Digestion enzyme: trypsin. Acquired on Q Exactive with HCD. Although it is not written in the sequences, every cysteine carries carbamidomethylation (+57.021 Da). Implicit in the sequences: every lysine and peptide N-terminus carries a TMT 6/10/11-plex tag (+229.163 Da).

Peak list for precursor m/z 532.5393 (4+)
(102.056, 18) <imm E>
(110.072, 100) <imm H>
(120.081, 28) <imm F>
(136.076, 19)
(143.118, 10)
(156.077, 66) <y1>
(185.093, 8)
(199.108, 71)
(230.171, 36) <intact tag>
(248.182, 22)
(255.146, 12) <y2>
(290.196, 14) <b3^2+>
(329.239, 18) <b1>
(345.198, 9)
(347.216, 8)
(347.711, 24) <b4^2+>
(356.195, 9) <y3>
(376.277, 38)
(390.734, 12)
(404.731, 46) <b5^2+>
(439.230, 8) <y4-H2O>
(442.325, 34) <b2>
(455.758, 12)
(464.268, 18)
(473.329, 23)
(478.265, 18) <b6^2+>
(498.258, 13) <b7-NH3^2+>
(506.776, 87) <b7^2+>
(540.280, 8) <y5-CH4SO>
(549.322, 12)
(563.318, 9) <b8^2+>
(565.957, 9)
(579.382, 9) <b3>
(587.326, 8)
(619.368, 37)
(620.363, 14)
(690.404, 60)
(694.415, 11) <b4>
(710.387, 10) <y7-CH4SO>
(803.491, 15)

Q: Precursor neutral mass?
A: The m/z less the proton mass (1.00728), all multiplied by 4, is 2126.128 Da.

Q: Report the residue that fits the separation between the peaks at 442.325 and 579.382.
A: A residue mass of 137.059, that of histidine (H), matches the observed gap of 137.057.

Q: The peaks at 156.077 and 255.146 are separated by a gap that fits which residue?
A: The peaks are 99.069 apart, matching valine (V) with residue mass 99.068.

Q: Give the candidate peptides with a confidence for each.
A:
1. VIHDNFGIVEGLM[Oxidation]TTVH (0.90)

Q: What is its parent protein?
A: Glyceraldehyde-3-phosphate dehydrogenase (GAPDH, P04406), residues 163 to 179.

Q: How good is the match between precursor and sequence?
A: From the calculated m/z, 532.5331, an error of +11.6 ppm follows.

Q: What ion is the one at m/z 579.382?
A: It is b3 at m/z 579.382: the first 3 residues (VIH), charge 1+.